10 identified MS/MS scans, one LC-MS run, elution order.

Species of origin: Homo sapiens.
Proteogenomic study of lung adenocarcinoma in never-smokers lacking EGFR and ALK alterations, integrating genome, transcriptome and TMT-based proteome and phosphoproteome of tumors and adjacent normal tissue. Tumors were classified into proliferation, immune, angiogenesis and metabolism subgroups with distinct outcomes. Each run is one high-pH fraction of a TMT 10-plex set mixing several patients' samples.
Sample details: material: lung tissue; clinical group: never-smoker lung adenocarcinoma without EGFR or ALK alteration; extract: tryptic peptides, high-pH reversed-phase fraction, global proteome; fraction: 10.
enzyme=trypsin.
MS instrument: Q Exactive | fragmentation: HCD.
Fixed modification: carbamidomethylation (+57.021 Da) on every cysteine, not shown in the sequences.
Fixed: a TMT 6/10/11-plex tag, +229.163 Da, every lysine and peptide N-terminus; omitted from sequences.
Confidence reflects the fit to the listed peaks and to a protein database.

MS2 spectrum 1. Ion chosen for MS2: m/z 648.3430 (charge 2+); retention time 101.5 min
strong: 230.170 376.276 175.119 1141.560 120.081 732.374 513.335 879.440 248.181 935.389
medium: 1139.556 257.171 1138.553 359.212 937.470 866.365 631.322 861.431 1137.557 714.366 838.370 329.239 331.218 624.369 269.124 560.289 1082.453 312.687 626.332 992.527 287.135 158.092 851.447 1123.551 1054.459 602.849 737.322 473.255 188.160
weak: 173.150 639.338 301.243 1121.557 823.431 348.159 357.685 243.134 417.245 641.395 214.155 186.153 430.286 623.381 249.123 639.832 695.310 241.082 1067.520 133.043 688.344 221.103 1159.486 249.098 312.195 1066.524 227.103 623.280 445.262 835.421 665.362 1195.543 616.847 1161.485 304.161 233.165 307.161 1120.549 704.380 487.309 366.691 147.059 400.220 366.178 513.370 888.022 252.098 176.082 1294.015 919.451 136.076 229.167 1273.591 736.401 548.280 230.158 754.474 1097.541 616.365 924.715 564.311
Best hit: ENSATFIER, probability 99%
Formula: C53[13C]4H91N14[15N]O19
Bonds covered: 8 of 8
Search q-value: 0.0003
Source protein: Rho guanine nucleotide exchange factor 38 (ARHGEF38, Q9NXL2)
Residues the ladder does not order: none
Fragment assignments: [(120.081, "immonium F"), (158.092, "y1-NH3"), (175.119, "y1"), (230.170, "whole tag"), (287.135, "y2-NH3"), (304.161, "y2"), (331.218, "a1"), (359.212, "b1"), (400.220, "y3-NH3"), (417.245, "y3"), (445.262, "a2"), (473.255, "b2"), (560.289, "b3"), (564.311, "y4"), (631.322, "b4"), (639.338, "precursor-H2O++"), (639.832, "precursor-NH3++"), (665.362, "y5"), (704.380, "a5"), (714.366, "b5-H2O"), (732.374, "b5"), (736.401, "y6"), (823.431, "y7"), (851.447, "a6"), (861.431, "b6-H2O"), (879.440, "b6"), (919.451, "y8-H2O"), (937.470, "y8"), (992.527, "b7"), (1121.557, "b8")]

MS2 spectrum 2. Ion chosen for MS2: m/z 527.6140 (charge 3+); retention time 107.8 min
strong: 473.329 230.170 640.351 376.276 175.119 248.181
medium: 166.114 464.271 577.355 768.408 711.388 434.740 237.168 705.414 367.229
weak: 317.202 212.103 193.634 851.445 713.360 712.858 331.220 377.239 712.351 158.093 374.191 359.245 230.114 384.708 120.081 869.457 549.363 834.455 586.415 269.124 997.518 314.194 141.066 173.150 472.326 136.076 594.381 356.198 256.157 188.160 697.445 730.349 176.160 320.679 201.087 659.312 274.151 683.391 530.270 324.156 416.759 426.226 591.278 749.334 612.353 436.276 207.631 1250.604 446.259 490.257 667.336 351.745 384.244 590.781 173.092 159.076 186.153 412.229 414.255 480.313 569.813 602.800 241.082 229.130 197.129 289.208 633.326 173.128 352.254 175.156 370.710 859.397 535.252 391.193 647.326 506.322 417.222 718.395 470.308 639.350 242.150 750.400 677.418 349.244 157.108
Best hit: FSLQEAETDRR, probability 99%
Formula: C64[13C]4H110N19[15N]O23
Bonds covered: 8 of 10
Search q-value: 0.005
Source protein: Protocadherin Fat 4 (FAT4, Q6V0I7)
Residues the ladder does not order: A6-E7, T8-D9
Fragment assignments: [(120.081, "immonium F"), (157.108, "y1-H2O"), (158.093, "y1-NH3"), (166.114, "y2++"), (175.119, "y1"), (230.170, "whole tag"), (274.151, "y4++"), (314.194, "y2-NH3"), (331.220, "y2"), (349.244, "a1"), (374.191, "y6++"), (377.239, "b1"), (436.276, "a2"), (446.259, "b2-H2O"), (464.271, "b2"), (530.270, "y4-NH3"), (549.363, "a3"), (577.355, "b3"), (602.800, "y10++"), (659.312, "y5-NH3"), (677.418, "a4"), (705.414, "b4"), (730.349, "y6-NH3"), (834.455, "b5"), (859.397, "y7-NH3"), (1250.604, "b9")]
Looks chimeric with: SPPEAGTQLPK (3+, m/z 528.31): y1 376.276, b2 414.255, y2 473.329, y3 586.415, b4 640.351, b5 711.388, b6 768.408, b7 869.457, b8 997.518

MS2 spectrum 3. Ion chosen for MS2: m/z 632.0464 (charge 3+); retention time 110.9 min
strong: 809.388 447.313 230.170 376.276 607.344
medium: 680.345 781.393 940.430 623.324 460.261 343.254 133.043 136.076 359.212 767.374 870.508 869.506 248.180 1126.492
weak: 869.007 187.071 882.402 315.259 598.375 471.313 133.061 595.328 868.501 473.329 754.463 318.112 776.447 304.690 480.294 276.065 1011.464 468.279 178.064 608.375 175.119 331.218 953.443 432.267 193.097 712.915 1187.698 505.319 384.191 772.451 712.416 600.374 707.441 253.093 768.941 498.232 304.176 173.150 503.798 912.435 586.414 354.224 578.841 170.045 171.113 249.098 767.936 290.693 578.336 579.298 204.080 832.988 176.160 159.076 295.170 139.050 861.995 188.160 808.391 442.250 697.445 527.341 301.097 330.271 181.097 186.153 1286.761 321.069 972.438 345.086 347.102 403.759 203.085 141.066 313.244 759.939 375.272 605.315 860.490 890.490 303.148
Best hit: IQHVVEAVRQEK, probability 99%
Formula: C78[13C]8H146N22[15N]2O23
Bonds covered: 9 of 11
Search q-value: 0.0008
Source protein: Golgin subfamily B member 1 (GOLGB1, Q14789)
Residues the ladder does not order: V8-Q10
Fragment assignments: [(230.170, "whole tag"), (304.690, "b3++"), (315.259, "a1"), (343.254, "b1"), (354.224, "b4++"), (376.276, "y1"), (403.759, "b5++"), (468.279, "b6++"), (471.313, "b2"), (480.294, "y6++"), (503.798, "b7++"), (505.319, "y2"), (608.375, "b3"), (707.441, "b4"), (712.416, "y10++"), (712.915, "y10++ 13C"), (759.939, "b11++"), (767.936, "y11-NH3++"), (772.451, "y4-NH3"), (776.447, "y11++"), (1187.698, "y8"), (1286.761, "y9")]
Looks chimeric with: ETYGEMADCCAK (3+, m/z 631.62): y2 447.313, b2 460.261, y3 607.344, b3 623.324, b4 680.345, y4 767.374, b5 809.388, y5 882.402, b6 940.430, y6 953.443, b7 1011.464, b8 1126.492

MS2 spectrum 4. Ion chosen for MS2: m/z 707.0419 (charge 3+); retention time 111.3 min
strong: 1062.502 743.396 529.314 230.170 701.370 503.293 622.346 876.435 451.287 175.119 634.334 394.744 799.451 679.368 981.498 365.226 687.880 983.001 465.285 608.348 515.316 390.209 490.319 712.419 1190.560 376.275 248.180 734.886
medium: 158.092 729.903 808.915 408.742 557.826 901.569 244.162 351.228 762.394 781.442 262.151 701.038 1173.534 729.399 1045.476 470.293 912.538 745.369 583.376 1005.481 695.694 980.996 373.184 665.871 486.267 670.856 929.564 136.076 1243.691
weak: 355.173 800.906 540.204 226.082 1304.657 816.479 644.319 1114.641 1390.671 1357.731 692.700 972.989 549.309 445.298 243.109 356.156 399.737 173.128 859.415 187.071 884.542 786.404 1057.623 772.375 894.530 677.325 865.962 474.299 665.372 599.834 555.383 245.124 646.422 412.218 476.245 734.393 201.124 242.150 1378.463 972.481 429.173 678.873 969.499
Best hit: TRLESLQGENQMLQSR, probability 99%
Formula: C84[13C]4H152N27[15N]O30S
Bonds covered: 13 of 15
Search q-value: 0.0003
Source protein: BICD family-like cargo adapter 2 (BICDL2, A1A5D9)
Residues the ladder does not order: T1-R2, L3-E4
Fragment assignments: [(158.092, "y1-NH3"), (173.128, "internal SL-CO"), (175.119, "y1"), (187.071, "internal GE"), (201.124, "internal SL"), (230.170, "whole tag"), (242.150, "internal LQ"), (243.109, "internal NQ"), (244.162, "b2++"), (245.124, "y2-NH3"), (262.151, "y2"), (365.226, "b4++"), (373.184, "y3-NH3"), (390.209, "y3"), (399.737, "b5-H2O++"), (408.742, "b5++"), (429.173, "internal QGEN"), (465.285, "b6++"), (470.293, "b2-NH3"), (486.267, "y4-NH3"), (503.293, "y4"), (529.314, "b7++"), (549.309, "b8-NH3++"), (557.826, "b8++"), (583.376, "b3-NH3"), (622.346, "b9++"), (634.334, "y5"), (670.856, "b10-NH3++"), (679.368, "b10++"), (701.038, "precursor-H2O+++"), (701.370, "precursor-NH3+++"), (712.419, "b4-NH3"), (734.393, "b11-H2O++"), (734.886, "b11-NH3++"), (743.396, "b11++"), (745.369, "y6-NH3"), (762.394, "y6"), (799.451, "b5-NH3"), (808.915, "b12++"), (816.479, "b5"), (859.415, "y7-NH3"), (876.435, "y7"), (901.569, "a6"), (912.538, "b6-NH3"), (929.564, "b6"), (1005.481, "y8"), (1045.476, "y9-NH3"), (1057.623, "b7"), (1062.502, "y9"), (1114.641, "b8"), (1173.534, "y10-NH3"), (1190.560, "y10"), (1243.691, "b9"), (1357.731, "b10"), (1390.671, "y12")]

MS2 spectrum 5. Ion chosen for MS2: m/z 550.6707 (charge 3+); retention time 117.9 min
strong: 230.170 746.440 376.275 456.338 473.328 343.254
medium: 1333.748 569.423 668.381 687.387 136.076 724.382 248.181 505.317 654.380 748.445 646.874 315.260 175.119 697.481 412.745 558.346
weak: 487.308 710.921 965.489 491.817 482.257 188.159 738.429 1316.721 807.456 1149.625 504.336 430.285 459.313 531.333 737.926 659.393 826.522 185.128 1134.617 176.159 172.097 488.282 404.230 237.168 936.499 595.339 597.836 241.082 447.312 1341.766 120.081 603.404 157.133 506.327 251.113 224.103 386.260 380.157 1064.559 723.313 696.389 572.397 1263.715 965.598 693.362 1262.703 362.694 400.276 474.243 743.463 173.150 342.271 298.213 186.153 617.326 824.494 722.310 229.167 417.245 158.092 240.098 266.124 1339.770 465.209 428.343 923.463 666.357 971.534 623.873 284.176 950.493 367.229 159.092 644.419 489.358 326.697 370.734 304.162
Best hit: ILIQERYEK, probability 99%
Formula: C70[13C]8H130N16[15N]2O20
Bonds covered: 8 of 8
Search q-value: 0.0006
Source protein: Splicing factor 3A subunit 1 (SF3A1, Q15459)
Residues the ladder does not order: none
Fragment assignments: [(136.076, "immonium Y"), (230.170, "whole tag"), (315.260, "a1"), (343.254, "b1"), (376.275, "y1"), (404.230, "y4-NH3++"), (412.745, "y4++"), (428.343, "a2"), (456.338, "b2"), (487.308, "y2-H2O"), (491.817, "b6++"), (505.317, "y2"), (569.423, "b3"), (597.836, "y7++"), (654.380, "y8++"), (668.381, "y3"), (697.481, "b4"), (807.456, "y4-NH3"), (826.522, "b5"), (936.499, "y5-NH3"), (965.598, "b6-NH3"), (1064.559, "y6-NH3")]

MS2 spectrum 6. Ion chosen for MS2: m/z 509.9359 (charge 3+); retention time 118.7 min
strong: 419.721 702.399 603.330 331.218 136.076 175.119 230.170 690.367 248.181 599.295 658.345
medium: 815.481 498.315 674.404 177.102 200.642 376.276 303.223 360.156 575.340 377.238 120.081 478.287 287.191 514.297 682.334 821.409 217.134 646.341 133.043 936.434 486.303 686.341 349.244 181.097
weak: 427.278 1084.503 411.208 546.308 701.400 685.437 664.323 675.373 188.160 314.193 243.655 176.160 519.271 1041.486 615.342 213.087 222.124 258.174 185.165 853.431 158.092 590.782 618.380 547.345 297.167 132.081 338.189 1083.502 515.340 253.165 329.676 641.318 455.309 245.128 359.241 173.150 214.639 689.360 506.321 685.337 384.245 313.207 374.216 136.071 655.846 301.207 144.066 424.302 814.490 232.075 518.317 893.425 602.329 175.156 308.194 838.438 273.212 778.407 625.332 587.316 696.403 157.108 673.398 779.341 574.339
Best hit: TPFDYCALRR, probability 99%
Formula: C65[13C]4H107N18[15N]O18S
Bonds covered: 7 of 9
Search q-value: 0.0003
Residues the ladder does not order: P2-F3, L8-R9
Fragment assignments: [(120.081, "immonium F"), (133.043, "immonium C(cam)"), (136.076, "immonium Y"), (157.108, "y1-H2O"), (158.092, "y1-NH3"), (175.119, "y1"), (217.134, "internal PF-CO"), (230.170, "whole tag"), (232.075, "internal CA"), (245.128, "internal PF"), (258.174, "y4++"), (303.223, "a1"), (313.207, "y2-H2O"), (314.193, "y2-NH3"), (329.676, "y5-NH3++"), (331.218, "b1"), (338.189, "y5++"), (360.156, "internal PFD"), (411.208, "y6-NH3++"), (419.721, "y6++"), (427.278, "y3-NH3"), (498.315, "y4-NH3"), (515.340, "y4"), (547.345, "a3"), (575.340, "b3"), (590.782, "y9-NH3++"), (599.295, "y9++"), (658.345, "y5-NH3"), (675.373, "y5"), (690.367, "b4"), (821.409, "y6-NH3"), (838.438, "y6"), (853.431, "b5"), (936.434, "y7-NH3"), (1083.502, "y8-NH3"), (1084.503, "b7")]

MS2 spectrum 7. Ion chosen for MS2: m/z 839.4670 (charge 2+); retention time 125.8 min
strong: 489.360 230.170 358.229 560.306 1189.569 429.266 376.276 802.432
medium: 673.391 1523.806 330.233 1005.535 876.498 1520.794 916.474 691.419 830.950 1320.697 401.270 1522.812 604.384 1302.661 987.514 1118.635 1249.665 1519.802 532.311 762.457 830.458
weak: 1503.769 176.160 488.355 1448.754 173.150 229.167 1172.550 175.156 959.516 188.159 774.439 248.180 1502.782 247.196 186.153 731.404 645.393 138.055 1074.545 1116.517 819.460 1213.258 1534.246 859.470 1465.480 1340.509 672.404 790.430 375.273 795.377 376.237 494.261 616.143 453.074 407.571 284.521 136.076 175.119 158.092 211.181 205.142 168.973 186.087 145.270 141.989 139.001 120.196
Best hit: QAMLENASDIK, probability 99%
Formula: C66[13C]8H126N16[15N]2O23S
Bonds covered: 10 of 10
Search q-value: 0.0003
Source protein: ATP-binding cassette sub-family F member 1 (ABCF1, Q8NE71)
Residues the ladder does not order: none
Fragment assignments: [(158.092, "internal NA-CO"), (186.087, "internal NA"), (230.170, "whole tag"), (330.233, "a1"), (358.229, "b1"), (376.276, "y1"), (401.270, "a2"), (429.266, "b2"), (489.360, "y2"), (532.311, "a3"), (560.306, "b3"), (604.384, "y3"), (645.393, "a4"), (673.391, "b4"), (691.419, "y4"), (762.457, "y5"), (774.439, "a5"), (802.432, "b5"), (830.458, "precursor-H2O++"), (830.950, "precursor-NH3++"), (859.470, "y6-NH3"), (876.498, "y6"), (916.474, "b6"), (959.516, "a7"), (987.514, "b7"), (1005.535, "y7"), (1074.545, "b8"), (1118.635, "y8"), (1172.550, "b9-NH3"), (1189.569, "b9"), (1249.665, "y9"), (1302.661, "b10"), (1320.697, "y10")]

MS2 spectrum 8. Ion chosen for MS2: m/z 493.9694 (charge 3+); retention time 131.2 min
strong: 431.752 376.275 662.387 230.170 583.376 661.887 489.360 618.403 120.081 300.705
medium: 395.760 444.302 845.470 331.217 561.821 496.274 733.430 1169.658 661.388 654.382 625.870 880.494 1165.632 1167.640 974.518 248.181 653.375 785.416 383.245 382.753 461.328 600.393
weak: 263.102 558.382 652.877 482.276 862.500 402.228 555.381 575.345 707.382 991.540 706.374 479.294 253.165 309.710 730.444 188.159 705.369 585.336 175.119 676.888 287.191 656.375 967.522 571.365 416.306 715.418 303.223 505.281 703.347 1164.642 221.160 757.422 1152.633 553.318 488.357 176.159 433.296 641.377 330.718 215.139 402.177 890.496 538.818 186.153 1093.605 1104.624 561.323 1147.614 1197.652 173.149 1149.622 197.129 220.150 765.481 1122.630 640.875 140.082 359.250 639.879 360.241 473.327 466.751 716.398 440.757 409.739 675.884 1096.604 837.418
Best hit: TVREFLEK, probability 95%
Formula: C62[13C]8H116N14[15N]2O18
Bonds covered: 4 of 7
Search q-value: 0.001
Source protein: Proteasome subunit alpha-type 8 (PSMA8, Q8TAA3)
Residues the ladder does not order: V2-F5
Fragment assignments: [(120.081, "immonium F"), (230.170, "whole tag"), (253.165, "y2++"), (303.223, "a1"), (331.217, "b1"), (359.250, "y1-NH3"), (376.275, "y1"), (431.752, "b5++"), (479.294, "b6-H2O++"), (575.345, "y7++"), (600.393, "y3-H2O"), (618.403, "y3"), (845.470, "b5-NH3"), (862.500, "b5"), (1104.624, "b7")]

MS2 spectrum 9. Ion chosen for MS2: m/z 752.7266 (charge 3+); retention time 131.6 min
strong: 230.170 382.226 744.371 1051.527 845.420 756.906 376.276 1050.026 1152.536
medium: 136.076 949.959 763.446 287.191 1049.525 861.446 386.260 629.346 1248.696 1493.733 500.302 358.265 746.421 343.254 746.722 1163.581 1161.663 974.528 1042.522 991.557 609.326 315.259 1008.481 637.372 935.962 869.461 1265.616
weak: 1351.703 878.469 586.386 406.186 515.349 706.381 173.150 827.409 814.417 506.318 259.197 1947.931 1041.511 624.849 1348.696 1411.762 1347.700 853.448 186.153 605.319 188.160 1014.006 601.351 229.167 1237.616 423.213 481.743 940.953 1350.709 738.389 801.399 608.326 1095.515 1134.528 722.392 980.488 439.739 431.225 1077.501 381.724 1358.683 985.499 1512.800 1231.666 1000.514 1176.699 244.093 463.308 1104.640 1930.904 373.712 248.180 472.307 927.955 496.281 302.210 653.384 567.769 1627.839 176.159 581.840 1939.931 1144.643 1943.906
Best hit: GVNEDTYSGILDCARK, probability 99%
Formula: C90[13C]8H160N24[15N]2O32S
Bonds covered: 14 of 15
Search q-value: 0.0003
Source protein: Mitochondrial glutamate carrier 1 (SLC25A22, Q9H936)
Residues the ladder does not order: A14-R15
Fragment assignments: [(136.076, "immonium Y"), (230.170, "whole tag"), (244.093, "internal NE"), (259.197, "a1"), (287.191, "b1"), (302.210, "y3++"), (358.265, "a2"), (373.712, "y4-NH3++"), (376.276, "y1"), (382.226, "y4++"), (386.260, "b2"), (431.225, "y5-NH3++"), (439.739, "y5++"), (472.307, "a3"), (496.281, "y6++"), (500.302, "b3"), (515.349, "y2-NH3"), (586.386, "y3-NH3"), (601.351, "a4"), (624.849, "y9++"), (629.346, "b4"), (706.381, "y10++"), (744.371, "b5"), (746.421, "y4-NH3"), (746.722, "precursor-H2O+++"), (756.906, "y11++"), (763.446, "y4"), (814.417, "y12++"), (827.409, "b6-H2O"), (845.420, "b6"), (861.446, "y5-NH3"), (878.469, "y5"), (935.962, "y14++"), (940.953, "b15++"), (974.528, "y6-NH3"), (980.488, "a7"), (985.499, "y15++"), (991.557, "y6"), (1008.481, "b7"), (1077.501, "b8-H2O"), (1095.515, "b8"), (1104.640, "y7"), (1134.528, "b9-H2O"), (1144.643, "y8-NH3"), (1152.536, "b9"), (1161.663, "y8"), (1231.666, "y9-NH3"), (1248.696, "y9"), (1265.616, "b10"), (1411.762, "y10"), (1493.733, "b12"), (1512.800, "y11"), (1627.839, "y12")]
Looks chimeric with: IYFTDSSSK (2+, m/z 753.42): y2 463.308, b2 506.318, y4 637.372, b3 653.384, y6 853.448, b5 869.461, y7 1000.514, y8 1163.581

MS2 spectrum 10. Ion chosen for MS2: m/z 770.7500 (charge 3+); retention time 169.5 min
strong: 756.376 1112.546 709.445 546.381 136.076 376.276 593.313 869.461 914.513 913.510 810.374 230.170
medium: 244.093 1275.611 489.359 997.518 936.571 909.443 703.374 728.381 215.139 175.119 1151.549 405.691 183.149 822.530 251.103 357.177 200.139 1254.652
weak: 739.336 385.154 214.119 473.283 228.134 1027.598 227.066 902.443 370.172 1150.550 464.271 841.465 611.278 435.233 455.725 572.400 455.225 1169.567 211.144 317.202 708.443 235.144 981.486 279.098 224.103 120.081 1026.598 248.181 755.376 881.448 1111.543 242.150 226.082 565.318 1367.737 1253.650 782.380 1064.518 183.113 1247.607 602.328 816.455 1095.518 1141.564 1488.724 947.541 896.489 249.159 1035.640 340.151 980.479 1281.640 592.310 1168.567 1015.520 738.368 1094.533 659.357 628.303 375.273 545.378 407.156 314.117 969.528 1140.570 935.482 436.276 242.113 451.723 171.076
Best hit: SFEYIQDYVNIYGLK, probability 99%
Formula: C104[13C]8H166N20[15N]2O30
Bonds covered: 14 of 14
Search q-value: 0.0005
Source protein: WASH complex subunit 5 (WASHC5, Q12768)
Residues the ladder does not order: none
Fragment assignments: [(120.081, "immonium F"), (136.076, "immonium Y"), (200.139, "internal NI-CO"), (214.119, "internal VN"), (228.134, "internal NI"), (230.170, "whole tag"), (242.150, "internal IQ"), (244.093, "internal QD"), (251.103, "internal DY-CO"), (279.098, "internal DY"), (317.202, "b1"), (357.177, "internal IQD"), (376.276, "y1"), (407.156, "internal QDY"), (436.276, "a2"), (464.271, "b2"), (489.359, "y2"), (546.381, "y3"), (565.318, "a3"), (593.313, "b3"), (709.445, "y4"), (728.381, "a4"), (738.368, "b4-H2O"), (756.376, "b4"), (822.530, "y5"), (841.465, "a5"), (869.461, "b5"), (936.571, "y6"), (969.528, "a6"), (997.518, "b6"), (1035.640, "y7"), (1094.533, "b7-H2O"), (1095.518, "b7-NH3"), (1112.546, "b7"), (1247.607, "a8"), (1275.611, "b8"), (1488.724, "b10")]